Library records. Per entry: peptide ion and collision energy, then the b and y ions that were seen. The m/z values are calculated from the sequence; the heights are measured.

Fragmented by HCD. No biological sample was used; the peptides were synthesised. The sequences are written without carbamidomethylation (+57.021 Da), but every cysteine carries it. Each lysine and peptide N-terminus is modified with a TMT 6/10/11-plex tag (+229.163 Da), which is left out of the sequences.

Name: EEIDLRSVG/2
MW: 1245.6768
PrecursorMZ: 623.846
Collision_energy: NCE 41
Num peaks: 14
175.108 3 y2
262.140 1 y3
359.213 17 b1
418.241 6 y4
488.255 41 b2
493.279 5 b6^2
531.325 100 y5
536.795 1 b7^2
601.339 17 b3
646.352 4 y6
716.366 93 b4
759.436 5 y7
829.450 10 b5
888.479 7 y8

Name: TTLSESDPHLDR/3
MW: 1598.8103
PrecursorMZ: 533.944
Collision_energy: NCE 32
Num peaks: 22
175.119 10 y1
270.648 26 y4^2
290.146 4 y2
319.174 100 y5^2
331.218 3 b1
376.688 2 y6^2
403.230 20 y3
420.204 4 y7^2
432.266 11 b2
540.289 16 y4
545.350 15 b3
599.301 3 b9^2
632.382 11 b4
637.342 31 y5
713.357 3 b11^2
752.369 3 y6
761.424 11 b5
839.401 6 y7
848.456 3 b6
963.483 52 b7
968.443 2 y8
1055.475 2 y9

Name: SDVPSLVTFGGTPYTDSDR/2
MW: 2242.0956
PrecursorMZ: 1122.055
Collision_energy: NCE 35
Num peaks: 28
175.119 22 y1
290.146 1 y2
317.202 7 b1
377.178 27 y3
432.229 100 b2
492.205 3 y4
531.298 34 b3
593.253 3 y5
628.350 3 b4
828.466 10 b6
853.369 9 y7
927.535 11 b7
954.416 2 y8
1011.438 2 y9
1028.583 5 b8
1068.459 8 y10
1175.651 1 b9
1215.528 5 y11
1232.672 2 b10
1289.694 2 b11
1316.575 12 y12
1390.742 4 b12
1415.644 5 y13
1528.728 2 y14
1615.760 3 y15
1712.813 17 y16
1811.881 5 y17
1866.932 1 b16

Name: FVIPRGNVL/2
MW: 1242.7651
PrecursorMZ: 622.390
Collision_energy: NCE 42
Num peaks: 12
132.102 5 y1
231.170 17 y2
377.239 59 b1
421.776 13 b5^2
450.287 2 b6^2
476.307 100 b2
556.843 3 b8^2
558.336 2 y5
589.391 100 b3
655.389 30 y6
768.473 9 y7
867.541 13 y8

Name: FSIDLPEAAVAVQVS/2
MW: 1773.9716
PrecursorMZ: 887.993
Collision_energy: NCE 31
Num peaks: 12
106.050 4 y1
333.177 10 y3
377.239 4 b1
577.355 8 b3
692.382 27 b4
805.466 100 b5
1031.561 12 b7
1102.598 15 b8
1173.635 37 b9
1272.704 15 b10
1343.741 15 b11
1442.809 6 b12

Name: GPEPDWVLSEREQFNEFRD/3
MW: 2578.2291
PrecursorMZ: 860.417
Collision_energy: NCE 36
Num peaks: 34
287.192 31 b1
290.146 7 y2
384.244 3 b2
437.214 62 y3
513.287 55 b3
566.257 5 y4
610.340 2 b4
620.789 15 y9^2
680.300 7 y5
685.310 2 y10^2
725.367 100 b5
728.826 3 y11^2
748.391 5 b11^2
785.368 3 y12^2
812.912 3 b12^2
827.368 9 y6
834.902 3 y13^2
876.941 7 b13^2
911.446 27 b6
927.942 55 y14^2
950.476 3 b14^2
955.427 9 y7
985.456 2 y15^2
1007.497 9 b15^2
1010.514 15 b7
1033.982 18 y16^2
1072.018 16 b16^2
1084.469 9 y8
1123.599 4 b8
1145.552 4 b17^2
1147.030 10 y18^2
1210.631 1 b9
1240.571 1 y9
1339.673 1 b10

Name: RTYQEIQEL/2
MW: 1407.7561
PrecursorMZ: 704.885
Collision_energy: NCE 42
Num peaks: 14
132.102 20 y1
386.271 8 b1
389.724 24 b4^2
454.245 100 b5^2
487.319 2 b2
502.287 2 y4
510.787 17 b6^2
574.817 14 b7^2
639.338 2 b8^2
650.382 8 b3
778.441 8 b4
907.484 31 b5
1020.568 5 b6
1148.626 2 b7

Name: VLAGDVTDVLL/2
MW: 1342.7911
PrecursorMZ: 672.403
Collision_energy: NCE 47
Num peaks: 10
132.102 2 y1
245.186 5 y2
329.239 30 b1
442.323 28 b2
513.360 19 b3
570.381 13 b4
685.408 100 b5
784.477 7 b6
885.524 2 b7
1000.551 13 b8

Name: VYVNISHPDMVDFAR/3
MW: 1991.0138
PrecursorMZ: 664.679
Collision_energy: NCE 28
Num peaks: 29
175.119 9 y1
246.156 1 y2
329.239 5 b1
393.224 38 y3
475.724 38 y8^2
492.302 8 b2
508.251 3 y4
521.798 50 b7^2
544.253 24 y9^2
587.769 8 y10^2
591.370 9 b3
607.320 5 y5
627.838 15 b9^2
644.311 2 y11^2
693.358 6 b10^2
705.413 35 b4
738.360 14 y6
742.892 3 b11^2
800.406 31 b12^2
818.497 17 b5
832.398 4 y14^2
853.387 9 y7
873.940 2 b13^2
905.529 49 b6
909.458 4 b14^2
950.440 100 y8
1042.588 7 b7
1087.499 6 y9
1174.531 3 y10

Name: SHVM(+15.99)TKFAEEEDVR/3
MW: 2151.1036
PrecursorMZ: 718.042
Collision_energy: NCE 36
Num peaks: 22
175.119 17 y1
274.187 100 y2
317.202 8 b1
389.214 2 y3
454.261 10 b2
518.257 3 y4
553.330 6 b3
579.839 3 b6^2
647.299 4 y5
653.373 2 b7^2
676.356 11 y9^2
688.892 1 b8^2
726.880 2 y10^2
753.413 1 b9^2
776.342 2 y6
801.413 1 b5
817.934 4 b10^2
847.379 3 y7
882.456 1 b11^2
939.969 14 b12^2
989.503 2 b13^2
994.448 3 y8

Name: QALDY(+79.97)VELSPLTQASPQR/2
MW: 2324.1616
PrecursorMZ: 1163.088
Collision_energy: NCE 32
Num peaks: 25
175.119 21 y1
358.229 67 b1
400.230 33 y3
429.266 63 b2
487.262 22 y4
542.350 47 b3
558.299 18 y5
657.377 100 b4
686.358 12 y6
787.406 18 y7
900.407 26 b5
997.543 77 y9
999.475 21 b6
1084.575 50 y10
1128.518 36 b7
1197.659 28 y11
1241.602 31 b8
1326.701 25 y12
1328.634 19 b9
1425.770 14 y13
1538.771 6 b11
1668.799 26 y14
1783.826 11 y15
1896.910 10 y16
1967.947 10 y17

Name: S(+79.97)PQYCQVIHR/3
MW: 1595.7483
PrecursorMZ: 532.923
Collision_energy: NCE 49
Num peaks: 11
156.593 5 y2^2
175.119 100 y1
312.178 36 y2
397.169 66 b1
425.262 30 y3
524.330 26 y4
622.280 27 b3
652.389 12 y5
785.343 5 b4
812.420 6 y6
975.483 4 y7

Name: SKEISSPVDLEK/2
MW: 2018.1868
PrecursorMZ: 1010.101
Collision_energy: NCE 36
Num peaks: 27
317.202 7 b1
376.276 74 y1
505.318 27 y2
545.829 5 b6^2
618.402 100 y3
643.890 4 b8^2
674.460 16 b2
701.403 29 b9^2
733.429 23 y4
757.945 6 b10^2
803.503 54 b3
822.466 9 b11^2
832.498 2 y5
852.003 11 y11^2
916.587 36 b4
929.551 49 y6
1003.619 29 b5
1016.583 23 y7
1090.651 37 b6
1103.615 30 y8
1216.699 17 y9
1286.772 14 b8
1345.741 11 y10
1401.799 76 b9
1514.883 10 b10
1643.926 16 b11
1702.999 3 y11